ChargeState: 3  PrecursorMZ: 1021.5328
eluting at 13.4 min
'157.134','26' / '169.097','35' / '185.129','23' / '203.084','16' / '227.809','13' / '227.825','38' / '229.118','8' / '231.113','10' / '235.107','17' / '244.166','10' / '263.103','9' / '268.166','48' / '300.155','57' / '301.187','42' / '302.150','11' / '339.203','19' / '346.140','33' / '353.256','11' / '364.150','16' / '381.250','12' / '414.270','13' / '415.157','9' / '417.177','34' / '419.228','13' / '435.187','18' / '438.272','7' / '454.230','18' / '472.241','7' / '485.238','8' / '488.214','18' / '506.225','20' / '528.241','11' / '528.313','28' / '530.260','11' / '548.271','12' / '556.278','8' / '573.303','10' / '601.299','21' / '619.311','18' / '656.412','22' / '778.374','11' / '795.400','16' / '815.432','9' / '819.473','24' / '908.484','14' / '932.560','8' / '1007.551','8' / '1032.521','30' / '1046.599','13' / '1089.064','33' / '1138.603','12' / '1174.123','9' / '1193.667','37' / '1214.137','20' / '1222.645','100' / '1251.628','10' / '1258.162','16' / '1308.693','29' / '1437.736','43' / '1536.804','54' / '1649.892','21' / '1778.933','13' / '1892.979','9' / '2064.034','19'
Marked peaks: 244.17: y2 +PK | 301.19: y3 +G | 414.27: y4 +I | 528.31: y5 +N | 656.41: y6 +K | 819.47: y7 +Y | 932.56: y8 +L | 1046.60: y9 +N | 1193.67: y10 +F | 1308.69: y11 +D | 1437.74: y12 +E | 1536.80: y13 +V | 1649.89: y14 +I | 1778.93: y15 +E | 1892.98: y16 +N | 2064.03: y18 +GN | 1032.52: y18(2+) | 1089.06: y19(2+) +L | 1138.60: y20(2+) +V | 1174.12: y21(2+) +A | 1222.65: y22(2+) +P | 1258.16: y23(2+) +A | 185.13: b2 +AL | 300.16: b3 +D | 548.27: b5 +FT | 619.31: b6 +A | 1214.14: y22-NH3(2+) | 530.26: b5-H2O | 601.30: b6-H2O | 157.13: a2 | 169.10: internal AP | 229.12: internal LD | 235.11: internal DF-CO | 263.10: internal DF | 268.17: internal PAV | 339.20: internal APAV | 346.14: internal DFT-H2O | 364.15: internal DFT | 381.25: internal PAVL | 415.16: internal GNNE | 435.19: internal DFTA | 438.27: internal PAVLG
Best match: ALDFTAPAVLGNNEIVEDFNLYKNIGPK - almost certain, 99%
Mods: none
Chemical formula: C140H216N34O43
Theoretical neutral mass: 3061.5761 Da
Mass error: +0.2 ppm
Bonds covered: 23 of 27
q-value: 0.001
Organism: Campylobacter jejuni
Residues whose order the peaks leave open: A1-L2, F4-T5, G11-N12, P27-K28

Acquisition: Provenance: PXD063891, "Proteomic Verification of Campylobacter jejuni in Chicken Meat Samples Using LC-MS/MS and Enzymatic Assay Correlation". Sample: Campylobacter jejuni. The sample: material: bacterial colonies isolated from retail chicken meat; medium: selective agar, microaerobic, 37 °C; extract: whole-cell lysate, in-gel trypsin digest. For digestion, trypsin was used. Analysis was carried out on Orbitrap Exploris 240.